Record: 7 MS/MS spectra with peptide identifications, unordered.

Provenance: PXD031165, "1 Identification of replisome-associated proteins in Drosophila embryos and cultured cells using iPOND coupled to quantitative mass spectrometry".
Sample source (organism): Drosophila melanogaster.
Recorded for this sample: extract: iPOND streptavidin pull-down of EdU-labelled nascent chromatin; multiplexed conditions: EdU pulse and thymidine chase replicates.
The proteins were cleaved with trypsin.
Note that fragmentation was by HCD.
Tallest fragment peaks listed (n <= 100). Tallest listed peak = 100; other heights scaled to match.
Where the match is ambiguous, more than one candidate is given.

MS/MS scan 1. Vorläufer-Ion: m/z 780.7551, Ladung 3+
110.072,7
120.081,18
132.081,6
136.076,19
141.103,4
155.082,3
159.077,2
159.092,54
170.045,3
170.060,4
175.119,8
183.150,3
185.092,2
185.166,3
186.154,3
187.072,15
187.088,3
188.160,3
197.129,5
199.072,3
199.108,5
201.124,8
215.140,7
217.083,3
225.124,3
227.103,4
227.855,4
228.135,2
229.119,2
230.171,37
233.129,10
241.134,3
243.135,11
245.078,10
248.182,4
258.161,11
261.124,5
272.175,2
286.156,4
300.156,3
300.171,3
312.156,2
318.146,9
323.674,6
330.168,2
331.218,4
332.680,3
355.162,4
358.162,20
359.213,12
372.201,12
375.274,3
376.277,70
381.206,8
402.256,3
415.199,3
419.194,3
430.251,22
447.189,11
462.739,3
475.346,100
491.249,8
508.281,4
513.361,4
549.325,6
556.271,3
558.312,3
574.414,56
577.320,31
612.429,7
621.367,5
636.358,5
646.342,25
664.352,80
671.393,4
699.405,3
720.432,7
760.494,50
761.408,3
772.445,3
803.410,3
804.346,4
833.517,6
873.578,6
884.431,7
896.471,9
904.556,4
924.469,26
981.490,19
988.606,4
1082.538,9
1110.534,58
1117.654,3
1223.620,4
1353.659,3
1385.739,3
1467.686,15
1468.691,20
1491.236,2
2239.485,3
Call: (tmt)-EAFSPYGEIEDIWVVK(tmt) - 0.99
Elemental formula: C105[13C]8H168N20[15N]2O31; Bond coverage: 15 of 15; Observed mass: 2339.243 Da
Fragment assignments:
- y2, 475.346
- b4, 664.352
- y1, 376.277
- b8, 1110.534
- y3, 574.414
- immonium W, 159.092
- y4, 760.494
- cleaved tag, 230.171
- b3, 577.320
- b6, 924.469
- b4-H2O, 646.342
- b2, 430.251
- b11 13C, 1468.691
- int. IED, 358.162
- b7, 981.490
- immonium Y, 136.076
- immonium F, 120.081
- b11, 1467.686
- int. GE, 187.072
- b1, 359.213
- int. WV-CO, 258.161
- int. PYGE, 447.189
- int. EI, 243.135
- int. PY-CO, 233.129
- int. ED, 245.078
- a6, 896.471
- int. PYG, 318.146
- a8, 1082.538
- int. DI-CO, 201.124
- int. EI-CO, 215.140
- y5, 873.578
- a3, 549.325
- int. PY, 261.124
- a4, 636.358
- int. WV, 286.156
- y9-H2O²⁺, 671.393
- y6, 988.606
- a1, 331.218
- b9, 1223.620
- a2, 402.256
- y7, 1117.654
- int. EI-H2O, 225.124
- int. DIW, 415.199
- b5, 761.408
- int. IW, 300.171
- int. ED-CO, 217.083
- int. GEI, 300.156
- int. DI, 229.119
- int. SP, 185.092
- int. IW-CO, 272.175
- int. GE-CO, 159.077

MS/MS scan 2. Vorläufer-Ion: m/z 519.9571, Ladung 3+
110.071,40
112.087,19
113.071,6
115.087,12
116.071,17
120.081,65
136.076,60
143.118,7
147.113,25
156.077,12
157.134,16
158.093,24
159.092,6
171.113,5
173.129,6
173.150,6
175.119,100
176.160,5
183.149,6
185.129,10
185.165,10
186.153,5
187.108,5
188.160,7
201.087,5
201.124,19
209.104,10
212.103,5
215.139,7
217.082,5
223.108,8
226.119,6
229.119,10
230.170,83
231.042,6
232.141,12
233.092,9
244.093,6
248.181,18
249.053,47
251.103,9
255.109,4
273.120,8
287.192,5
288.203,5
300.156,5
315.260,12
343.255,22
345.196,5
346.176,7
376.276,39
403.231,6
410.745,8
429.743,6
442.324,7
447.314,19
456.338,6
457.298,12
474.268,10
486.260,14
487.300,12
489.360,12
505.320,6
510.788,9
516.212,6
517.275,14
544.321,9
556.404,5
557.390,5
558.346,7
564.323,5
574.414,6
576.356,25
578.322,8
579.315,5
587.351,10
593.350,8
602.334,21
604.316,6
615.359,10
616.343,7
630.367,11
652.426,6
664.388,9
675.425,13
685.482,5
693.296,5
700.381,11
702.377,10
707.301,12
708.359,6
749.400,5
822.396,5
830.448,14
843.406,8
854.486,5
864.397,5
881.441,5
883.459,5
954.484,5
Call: (tmt)-LNQDRDLALDR - 0.99
Elemental formula: C62[13C]4H113N20[15N]O22; Bond coverage: 8 of 10; Observed mass: 1556.849 Da
Fragment assignments:
- y1, 175.119
- cleaved tag, 230.170
- y1-NH3, 158.093
- b1, 343.255
- immonium R-NH3, 112.087
- b6²⁺, 486.260
- a1, 315.260
- b2, 457.298
- b4, 700.381
- y6, 702.377
- y5, 587.351
- y4, 474.268
- b8²⁺, 578.322
- y2-NH3, 273.120
- y3, 403.231
- y7²⁺, 429.743
- b6-NH3, 954.484
- int. DLA, 300.156

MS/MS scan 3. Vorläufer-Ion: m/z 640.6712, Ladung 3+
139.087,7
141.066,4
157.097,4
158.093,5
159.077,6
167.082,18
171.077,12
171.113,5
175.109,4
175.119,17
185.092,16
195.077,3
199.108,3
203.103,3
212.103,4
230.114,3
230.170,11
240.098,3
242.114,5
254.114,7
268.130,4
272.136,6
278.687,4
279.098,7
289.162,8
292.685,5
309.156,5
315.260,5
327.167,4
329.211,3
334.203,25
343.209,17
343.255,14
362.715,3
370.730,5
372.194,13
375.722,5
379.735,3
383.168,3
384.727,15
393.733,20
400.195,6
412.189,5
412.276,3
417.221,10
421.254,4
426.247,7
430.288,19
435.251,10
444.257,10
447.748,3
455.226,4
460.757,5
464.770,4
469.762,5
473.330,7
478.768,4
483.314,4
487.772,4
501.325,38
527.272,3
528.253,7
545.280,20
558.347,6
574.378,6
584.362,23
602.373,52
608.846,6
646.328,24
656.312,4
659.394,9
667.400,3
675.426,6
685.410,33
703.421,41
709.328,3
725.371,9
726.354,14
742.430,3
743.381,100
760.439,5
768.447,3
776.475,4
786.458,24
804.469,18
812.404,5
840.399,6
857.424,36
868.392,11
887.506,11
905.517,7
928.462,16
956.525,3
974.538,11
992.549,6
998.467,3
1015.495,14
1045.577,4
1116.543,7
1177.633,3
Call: (tmt)-ISATTTTSANPTQQNR - 0.99
Elemental formula: C75[13C]4H135N24[15N]O30; Bond coverage: 15 of 15; Observed mass: 1918.992 Da
Fragment assignments:
- y6, 743.381
- b4, 602.373
- b5, 703.421
- b3, 501.325
- y7, 857.424
- b5-H2O, 685.410
- y5, 646.328
- b6-H2O, 786.458
- b4-H2O, 584.362
- y4, 545.280
- b2, 430.288
- b6, 804.469
- y1, 175.119
- int. TT-H2O, 185.092
- y8, 928.462
- y6-NH3, 726.354
- y9, 1015.495
- b1, 343.255
- y6²⁺, 372.194
- cleaved tag, 230.170
- b7-H2O, 887.506
- b8-H2O, 974.538
- y3, 417.221
- y6-H2O, 725.371
- y2, 289.162
- a3, 473.330
- y4-NH3, 528.253
- y10, 1116.543
- b7, 905.517
- y2-NH3, 272.136
- a5, 675.426
- int. SA, 159.077
- y7-NH3, 840.399
- y3-NH3, 400.195
- a4, 574.378
- b8, 992.549
- int. PT-CO, 171.113
- a1, 315.260
- y1-NH3, 158.093
- int. PTQ-H2O, 309.156
- int. SA-H2O, 141.066
- int. NP, 212.103
- a6, 776.475
- b9-H2O, 1045.577
- int. PTQ, 327.167
- int. TT-CO, 175.109
- b3-H2O, 483.314
- int. PTQQ, 455.226
- int. PT, 199.108
- b10, 1177.633
- b2-H2O, 412.276
- int. TT, 203.103
- y9-NH3, 998.467
- y4-H2O, 527.272
- int. TQ, 230.114

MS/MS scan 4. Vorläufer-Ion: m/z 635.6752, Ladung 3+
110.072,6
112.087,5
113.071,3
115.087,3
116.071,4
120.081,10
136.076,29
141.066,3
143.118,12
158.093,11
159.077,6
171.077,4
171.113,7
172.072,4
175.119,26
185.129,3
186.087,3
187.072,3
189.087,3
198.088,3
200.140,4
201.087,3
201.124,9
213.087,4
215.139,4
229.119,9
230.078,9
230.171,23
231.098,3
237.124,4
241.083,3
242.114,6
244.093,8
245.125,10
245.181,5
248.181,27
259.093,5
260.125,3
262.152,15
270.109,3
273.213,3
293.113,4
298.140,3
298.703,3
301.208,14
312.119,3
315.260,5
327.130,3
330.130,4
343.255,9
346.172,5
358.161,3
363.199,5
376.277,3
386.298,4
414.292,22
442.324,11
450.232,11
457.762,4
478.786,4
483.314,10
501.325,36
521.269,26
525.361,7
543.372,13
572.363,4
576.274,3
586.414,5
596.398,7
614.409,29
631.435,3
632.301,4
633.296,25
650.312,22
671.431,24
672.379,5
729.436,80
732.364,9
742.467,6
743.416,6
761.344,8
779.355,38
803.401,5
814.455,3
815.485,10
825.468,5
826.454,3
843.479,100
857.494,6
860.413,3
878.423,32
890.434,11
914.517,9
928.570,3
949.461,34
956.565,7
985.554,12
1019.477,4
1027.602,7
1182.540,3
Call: (tmt)-AISLDNIAVEEASTSR - 0.99
Elemental formula: C77[13C]4H138N21[15N]O30; Bond coverage: 15 of 15; Observed mass: 1904.004 Da
Fragment assignments:
- b6, 843.479
- b5, 729.436
- y7, 779.355
- b3, 501.325
- y9, 949.461
- y8, 878.423
- b4, 614.409
- y1, 175.119
- y5, 521.269
- cleaved tag, 230.171
- y6, 650.312
- b2, 414.292
- y2, 262.152
- b1, 301.208
- int. AV-CO, 143.118
- y4, 450.232
- y1-NH3, 158.093
- y2-NH3, 245.125
- b3-H2O, 483.314
- a6, 815.485
- int. LD, 229.119
- int. IS, 201.124
- int. DN, 230.078
- y7-H2O, 761.344
- b8, 1027.602
- b4-H2O, 596.398
- int. AV, 171.113
- b7, 956.565
- int. AS, 159.077
- int. AST-H2O, 242.114
- a4, 586.414
- int. EE, 259.093
- b6-H2O, 825.468
- immonium R-NH3, 112.087
- y3-NH3, 346.172
- y3, 363.199
- a2, 386.298
- y6-H2O, 632.301
- int. EEA, 330.130
- int. ST-H2O, 171.077
- a1, 273.213
- int. EE-H2O, 241.083
- y8-H2O, 860.413
- int. VEE, 358.161
- int. EE-CO, 231.098
- int. EA, 201.087
- int. ST, 189.087
- int. AS-H2O, 141.066
- int. AST, 260.125
- int. EEA-H2O, 312.119
- a7, 928.570
- int. IA, 185.129
- b6-NH3, 826.454

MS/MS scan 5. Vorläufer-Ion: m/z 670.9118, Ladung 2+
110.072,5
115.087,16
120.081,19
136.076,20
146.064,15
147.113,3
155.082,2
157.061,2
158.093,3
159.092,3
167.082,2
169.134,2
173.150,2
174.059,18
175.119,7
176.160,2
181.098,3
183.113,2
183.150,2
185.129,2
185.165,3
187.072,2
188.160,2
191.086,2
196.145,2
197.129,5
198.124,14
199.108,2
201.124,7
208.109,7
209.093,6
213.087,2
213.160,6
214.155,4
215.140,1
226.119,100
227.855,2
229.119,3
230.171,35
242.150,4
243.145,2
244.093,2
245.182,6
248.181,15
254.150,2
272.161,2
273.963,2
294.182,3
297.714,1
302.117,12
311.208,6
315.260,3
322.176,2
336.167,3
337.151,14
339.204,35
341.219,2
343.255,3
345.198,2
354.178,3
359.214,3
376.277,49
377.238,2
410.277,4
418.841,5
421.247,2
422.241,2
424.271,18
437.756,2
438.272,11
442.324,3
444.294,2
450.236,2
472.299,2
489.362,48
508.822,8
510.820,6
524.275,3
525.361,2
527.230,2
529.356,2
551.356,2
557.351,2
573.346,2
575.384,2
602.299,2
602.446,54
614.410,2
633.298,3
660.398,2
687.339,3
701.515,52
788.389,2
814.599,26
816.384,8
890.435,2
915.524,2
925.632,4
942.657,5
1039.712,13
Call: (ac)-MQPQIVLLK(tmt) - 0.99
Elemental formula: C59[13C]4H110N13[15N]O15S; Bond coverage: 8 of 8; Observed mass: 1339.809 Da
Fragment assignments:
- y3, 602.446
- y4, 701.515
- y1, 376.277
- y2, 489.362
- cleaved tag, 230.171
- int. PQI, 339.204
- y5, 814.599
- b1, 174.059
- a1, 146.064
- y7, 1039.712
- b2, 302.117
- int. PQIV, 438.272
- y6, 942.657
- y6-NH3, 925.632
- int. QPQ, 354.178
- int. PQIVL, 551.356
- b4, 527.230
- int. QIV, 341.219

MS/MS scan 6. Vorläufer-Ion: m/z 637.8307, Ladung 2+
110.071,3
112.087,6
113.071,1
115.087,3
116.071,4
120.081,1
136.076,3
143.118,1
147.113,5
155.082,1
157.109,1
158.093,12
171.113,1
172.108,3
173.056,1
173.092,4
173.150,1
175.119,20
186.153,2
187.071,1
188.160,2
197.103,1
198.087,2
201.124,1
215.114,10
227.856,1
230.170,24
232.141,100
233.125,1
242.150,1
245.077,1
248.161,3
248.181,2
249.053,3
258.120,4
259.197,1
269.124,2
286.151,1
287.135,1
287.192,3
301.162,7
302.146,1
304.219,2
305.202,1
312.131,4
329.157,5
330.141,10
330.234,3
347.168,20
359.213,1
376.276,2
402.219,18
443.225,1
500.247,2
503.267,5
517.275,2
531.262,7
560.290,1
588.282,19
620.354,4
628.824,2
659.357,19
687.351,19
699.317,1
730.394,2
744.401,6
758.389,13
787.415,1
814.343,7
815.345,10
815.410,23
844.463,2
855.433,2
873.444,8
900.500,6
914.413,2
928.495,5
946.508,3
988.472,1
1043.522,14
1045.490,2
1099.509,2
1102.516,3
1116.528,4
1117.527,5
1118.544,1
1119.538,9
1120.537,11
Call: (tmt)-GDEGVAGLDGR - 0.99
Elemental formula: C49[13C]4H88N15[15N]O20; Bond coverage: 10 of 10; Observed mass: 1273.647 Da
Fragment assignments:
- y2, 232.141
- cleaved tag, 230.170
- b7, 815.410
- y3, 347.168
- y1, 175.119
- b5, 687.351
- a5, 659.357
- b4, 588.282
- b2, 402.219
- b9, 1043.522
- b6, 758.389
- y1-NH3, 158.093
- y3-NH3, 330.141
- y2-NH3, 215.114
- y9, 873.444
- b3, 531.262
- y8, 744.401
- a8, 900.500
- immonium R-NH3, 112.087
- a3, 503.267
- b8, 928.495
- y3-H2O, 329.157
- b1, 287.192
- a6, 730.394
- y5-NH3, 500.247
- y9-H2O, 855.433
- precursor-H2O²⁺, 628.824
- y5, 517.275
- int. VA, 171.113
- a4, 560.290
- y1-H2O, 157.109
- int. DE, 245.077
- int. EG, 187.071
- y10, 988.472
- int. DG, 173.056
- int. AGL, 242.150
- a1, 259.197
- y4-NH3, 443.225
- a7, 787.415
- int. VA-CO, 143.118

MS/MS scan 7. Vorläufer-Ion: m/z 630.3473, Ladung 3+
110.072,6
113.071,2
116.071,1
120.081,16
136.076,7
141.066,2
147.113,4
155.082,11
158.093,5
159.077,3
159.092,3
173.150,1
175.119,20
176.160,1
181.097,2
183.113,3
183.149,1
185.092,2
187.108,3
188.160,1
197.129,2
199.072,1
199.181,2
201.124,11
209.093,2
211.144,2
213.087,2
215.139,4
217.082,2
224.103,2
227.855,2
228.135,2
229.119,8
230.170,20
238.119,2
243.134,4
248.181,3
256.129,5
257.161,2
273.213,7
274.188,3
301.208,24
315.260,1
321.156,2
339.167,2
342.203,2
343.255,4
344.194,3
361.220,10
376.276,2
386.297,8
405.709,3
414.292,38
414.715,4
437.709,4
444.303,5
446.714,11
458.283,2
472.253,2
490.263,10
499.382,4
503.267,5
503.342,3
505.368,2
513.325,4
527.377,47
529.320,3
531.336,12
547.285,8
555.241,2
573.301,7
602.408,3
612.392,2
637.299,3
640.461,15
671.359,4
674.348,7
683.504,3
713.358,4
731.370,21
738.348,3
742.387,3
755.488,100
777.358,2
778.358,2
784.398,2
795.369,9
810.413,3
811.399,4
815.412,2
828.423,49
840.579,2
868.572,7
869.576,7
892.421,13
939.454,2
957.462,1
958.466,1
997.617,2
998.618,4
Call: (tmt)-AILLDLEPGTM(ox)ESVR - 0.99
Elemental formula: C79[13C]4H142N19[15N]O27S; Bond coverage: 14 of 14; Observed mass: 1888.020 Da
Fragment assignments:
- b5, 755.488
- y8-CH4SO, 828.423
- b3, 527.377
- b2, 414.292
- b1, 301.208
- y7-CH4SO, 731.370
- y1, 175.119
- cleaved tag, 230.170
- b4, 640.461
- y8, 892.421
- int. PG, 155.082
- y8²⁺, 446.714
- int. LD-CO, 201.124
- y3, 361.220
- y4, 490.263
- y7, 795.369
- int. LD, 229.119
- a2, 386.297
- a1, 273.213
- b6 13C, 869.576
- y5-CH4SO, 573.301
- y6-CH4SO, 674.348
- b6, 868.572
- y1-NH3, 158.093
- int. PGT, 256.129
- a3, 499.382
- y8-H2O²⁺, 437.709
- y8-CH4SO²⁺, 414.715
- int. LE-CO, 215.139
- int. LE, 243.134
- y6, 738.348
- y5, 637.299
- y3-NH3, 344.194
- y2, 274.188
- int. GT, 159.077
- int. SV, 187.108
- b7, 997.617
- int. LLD, 342.203
- int. GT-H2O, 141.066
- y2-NH3, 257.161
- int. PGT-H2O, 238.119
- a6, 840.579
- y7-H2O, 777.358
- y4-H2O, 472.253
- int. ES, 217.082
- int. ES-H2O, 199.072
- y9-CH4SO 13C, 958.466
- y9-CH4SO, 957.462